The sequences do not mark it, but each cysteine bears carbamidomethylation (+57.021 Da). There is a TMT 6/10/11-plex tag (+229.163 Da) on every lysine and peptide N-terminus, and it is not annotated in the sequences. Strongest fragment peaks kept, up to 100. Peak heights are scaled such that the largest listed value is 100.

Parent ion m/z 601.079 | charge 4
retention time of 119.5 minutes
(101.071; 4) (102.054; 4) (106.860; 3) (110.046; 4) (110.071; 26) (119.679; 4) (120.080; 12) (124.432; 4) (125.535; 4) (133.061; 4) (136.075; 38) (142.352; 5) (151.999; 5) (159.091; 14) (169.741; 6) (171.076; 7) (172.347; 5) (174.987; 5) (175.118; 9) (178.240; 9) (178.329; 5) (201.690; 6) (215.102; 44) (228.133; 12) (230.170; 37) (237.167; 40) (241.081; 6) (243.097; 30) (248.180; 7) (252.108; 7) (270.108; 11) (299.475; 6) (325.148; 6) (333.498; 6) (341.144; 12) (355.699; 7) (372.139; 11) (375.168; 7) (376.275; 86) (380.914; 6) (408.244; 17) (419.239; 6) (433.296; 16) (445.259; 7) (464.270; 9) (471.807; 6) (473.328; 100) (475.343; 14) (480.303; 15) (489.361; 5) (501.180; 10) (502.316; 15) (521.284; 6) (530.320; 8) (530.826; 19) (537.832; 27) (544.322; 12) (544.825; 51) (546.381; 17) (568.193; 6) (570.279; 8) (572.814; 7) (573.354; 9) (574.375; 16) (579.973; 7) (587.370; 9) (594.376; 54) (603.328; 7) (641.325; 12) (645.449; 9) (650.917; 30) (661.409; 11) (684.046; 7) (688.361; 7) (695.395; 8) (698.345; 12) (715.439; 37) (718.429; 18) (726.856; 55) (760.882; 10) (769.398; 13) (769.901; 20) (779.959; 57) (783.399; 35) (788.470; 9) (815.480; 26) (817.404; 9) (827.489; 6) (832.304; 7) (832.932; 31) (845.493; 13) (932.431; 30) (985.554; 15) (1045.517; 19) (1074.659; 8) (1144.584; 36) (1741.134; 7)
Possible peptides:
- CINAEDIVHNGIVYTPK (confidence 0.99)
Theoretical neutral mass: 2400.2877 Da
Intensity explained: 38%
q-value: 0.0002
From protein: Pregnancy zone protein-like (PZP, A0ABI7YCX2)
Fragment annotation: y1 (376.275); y2 (473.328); y2^2 (237.167); y3 (574.375); b4 (688.361); b5 (817.404); b6 (932.431); b7 (1045.517); b8 (1144.584); b9^2 (641.325); b10^2 (698.345); b11^2 (726.856); b12^2 (783.399); b13^2 (832.932); imm. E (102.054); imm. H (110.071); imm. Y (136.075); cleaved tag (230.170)

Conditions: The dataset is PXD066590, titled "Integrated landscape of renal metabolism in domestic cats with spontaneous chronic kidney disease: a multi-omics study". Organism: Felis catus. Sample details: material: kidney cortex. Digestion: trypsin. Instrument | Orbitrap Fusion Lumos.